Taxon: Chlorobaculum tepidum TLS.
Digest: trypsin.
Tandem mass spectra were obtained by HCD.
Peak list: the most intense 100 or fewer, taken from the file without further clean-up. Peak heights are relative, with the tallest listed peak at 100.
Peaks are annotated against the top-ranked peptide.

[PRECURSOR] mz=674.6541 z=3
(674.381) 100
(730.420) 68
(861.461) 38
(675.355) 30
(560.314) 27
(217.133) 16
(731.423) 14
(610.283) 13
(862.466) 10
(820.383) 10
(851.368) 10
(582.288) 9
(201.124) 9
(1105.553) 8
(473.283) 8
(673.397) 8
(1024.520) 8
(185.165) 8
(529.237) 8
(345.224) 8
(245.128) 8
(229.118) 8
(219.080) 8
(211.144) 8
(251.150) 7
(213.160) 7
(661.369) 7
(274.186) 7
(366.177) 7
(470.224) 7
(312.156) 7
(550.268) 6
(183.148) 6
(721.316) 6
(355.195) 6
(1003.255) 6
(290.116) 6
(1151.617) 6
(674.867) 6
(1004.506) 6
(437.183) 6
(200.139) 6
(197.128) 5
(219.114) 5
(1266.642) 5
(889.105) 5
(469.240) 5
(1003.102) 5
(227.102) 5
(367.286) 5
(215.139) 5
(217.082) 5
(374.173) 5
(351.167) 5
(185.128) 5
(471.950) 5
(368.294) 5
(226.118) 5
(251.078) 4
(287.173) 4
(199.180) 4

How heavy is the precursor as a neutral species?
By the relation M = (m/z − 1.00728) × 3, M is 2020.940 Da.

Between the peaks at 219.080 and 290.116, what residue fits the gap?
Gap of 71.036 observed, consistent with residue mass 71.037 for alanine (A).

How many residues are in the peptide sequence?
The peptide is 18 residues long.

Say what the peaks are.
185.128 (internal-LA) | 201.124 (internal-LS) | 219.080 (b2+) | 219.114 (internal-AF) | 226.118 (b3-CH4SO+) | 274.186 (y2+) | 290.116 (b3+) | 345.224 (y3+) | 437.183 (b4+) | 473.283 (y4+) | 550.268 (b5+) | 560.314 (y5+) | 730.420 (y7+) | 731.423 (y7+ 13C) | 851.368 (b8+) | 861.461 (y8+) | 862.466 (y8+ 13C) | 1024.520 (y9+)

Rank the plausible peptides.
AM(+15.99)AFLADDFYMGLSQAVR
Estimated probability: 99%